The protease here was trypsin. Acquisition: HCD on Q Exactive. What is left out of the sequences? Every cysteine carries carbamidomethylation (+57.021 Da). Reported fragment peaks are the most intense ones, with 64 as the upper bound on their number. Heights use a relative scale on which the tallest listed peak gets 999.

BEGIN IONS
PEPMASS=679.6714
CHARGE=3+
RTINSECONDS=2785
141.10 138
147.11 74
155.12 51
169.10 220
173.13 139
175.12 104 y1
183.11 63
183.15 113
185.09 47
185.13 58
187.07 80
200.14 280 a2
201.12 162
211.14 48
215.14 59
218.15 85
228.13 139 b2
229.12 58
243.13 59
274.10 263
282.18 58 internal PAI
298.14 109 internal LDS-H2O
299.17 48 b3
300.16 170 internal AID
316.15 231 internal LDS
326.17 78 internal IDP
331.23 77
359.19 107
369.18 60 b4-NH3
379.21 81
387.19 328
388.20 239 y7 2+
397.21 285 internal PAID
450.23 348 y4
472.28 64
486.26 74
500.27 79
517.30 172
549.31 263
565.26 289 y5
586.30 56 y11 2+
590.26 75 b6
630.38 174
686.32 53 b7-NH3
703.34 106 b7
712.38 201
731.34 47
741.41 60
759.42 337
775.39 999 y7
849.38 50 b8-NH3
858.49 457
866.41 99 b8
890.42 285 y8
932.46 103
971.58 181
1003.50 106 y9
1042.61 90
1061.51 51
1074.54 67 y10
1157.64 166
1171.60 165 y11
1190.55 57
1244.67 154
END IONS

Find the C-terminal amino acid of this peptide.
R, arginine.

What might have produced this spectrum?
1. NIASM[Oxidation]GLYPAIDPLDSTSR: secure, 99%

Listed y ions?
y1, y4, y5, y7, y8, y9, y10 and y11.